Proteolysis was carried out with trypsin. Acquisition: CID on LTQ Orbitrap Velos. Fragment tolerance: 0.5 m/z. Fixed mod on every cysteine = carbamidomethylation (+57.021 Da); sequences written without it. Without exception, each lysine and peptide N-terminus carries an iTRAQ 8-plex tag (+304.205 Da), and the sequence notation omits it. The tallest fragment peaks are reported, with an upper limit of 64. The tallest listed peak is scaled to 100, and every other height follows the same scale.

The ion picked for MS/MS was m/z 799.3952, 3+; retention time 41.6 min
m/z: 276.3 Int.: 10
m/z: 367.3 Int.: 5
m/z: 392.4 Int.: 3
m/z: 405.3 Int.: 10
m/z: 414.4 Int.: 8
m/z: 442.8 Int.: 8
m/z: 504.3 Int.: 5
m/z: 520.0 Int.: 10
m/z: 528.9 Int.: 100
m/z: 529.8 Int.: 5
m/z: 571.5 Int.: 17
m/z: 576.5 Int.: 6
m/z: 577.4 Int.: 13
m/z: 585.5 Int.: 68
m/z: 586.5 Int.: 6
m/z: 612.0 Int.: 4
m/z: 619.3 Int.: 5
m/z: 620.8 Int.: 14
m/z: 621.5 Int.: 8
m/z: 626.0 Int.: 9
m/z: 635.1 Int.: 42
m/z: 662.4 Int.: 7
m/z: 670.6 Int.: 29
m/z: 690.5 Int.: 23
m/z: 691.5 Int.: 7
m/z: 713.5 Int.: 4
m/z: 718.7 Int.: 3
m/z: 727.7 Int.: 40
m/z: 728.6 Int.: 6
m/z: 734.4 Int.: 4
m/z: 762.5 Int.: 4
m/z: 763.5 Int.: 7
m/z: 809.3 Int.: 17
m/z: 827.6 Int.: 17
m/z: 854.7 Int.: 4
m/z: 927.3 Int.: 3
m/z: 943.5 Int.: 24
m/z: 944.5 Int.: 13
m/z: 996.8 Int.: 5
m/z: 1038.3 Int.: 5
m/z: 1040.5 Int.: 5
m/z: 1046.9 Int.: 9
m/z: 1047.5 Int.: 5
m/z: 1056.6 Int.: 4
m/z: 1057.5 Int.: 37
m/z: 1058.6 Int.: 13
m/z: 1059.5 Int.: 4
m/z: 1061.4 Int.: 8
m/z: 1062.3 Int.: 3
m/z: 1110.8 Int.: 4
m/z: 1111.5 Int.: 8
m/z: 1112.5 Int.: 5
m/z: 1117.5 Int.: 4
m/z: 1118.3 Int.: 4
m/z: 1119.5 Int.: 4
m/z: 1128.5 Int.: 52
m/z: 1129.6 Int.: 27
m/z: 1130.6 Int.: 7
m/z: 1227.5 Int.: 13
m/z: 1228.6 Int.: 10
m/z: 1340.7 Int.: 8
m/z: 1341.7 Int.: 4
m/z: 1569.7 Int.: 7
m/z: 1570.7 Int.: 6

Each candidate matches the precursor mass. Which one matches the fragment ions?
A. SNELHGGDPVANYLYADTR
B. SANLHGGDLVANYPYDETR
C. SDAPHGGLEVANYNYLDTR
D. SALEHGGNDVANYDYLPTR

Select B (SANLHGGDLVANYPYDETR). The counts of b and y ions that match are 8 for A, 26 for B, 11 for C and 7 for D.

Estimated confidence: confident
Peak labels:
- y2, 276.3
- b1, 392.4
- y3, 405.3
- b5^2+, 414.4
- b6^2+, 442.8
- b8-H2O^2+, 520.0
- b8^2+, 528.9
- b9-H2O^2+, 576.5
- b3, 577.4
- b9^2+, 585.5
- b10-H2O^2+, 626.0
- b10^2+, 635.1
- b11^2+, 670.6
- b4, 690.5
- b4 M+1, 691.5
- b12^2+, 727.7
- y6-H2O, 762.5
- y6-NH3, 763.5
- b13^2+, 809.3
- b5, 827.6
- y7, 943.5
- y7 M+1, 944.5
- b16^2+, 996.8
- y8-NH3, 1040.5
- b8, 1056.6
- y8, 1057.5
- y8 M+1, 1058.6
- y9, 1128.5
- y9 M+1, 1129.6
- y10, 1227.5
- y10 M+1, 1228.6
- y11, 1340.7
- y11 M+1, 1341.7
- y14, 1569.7
- y14 M+1, 1570.7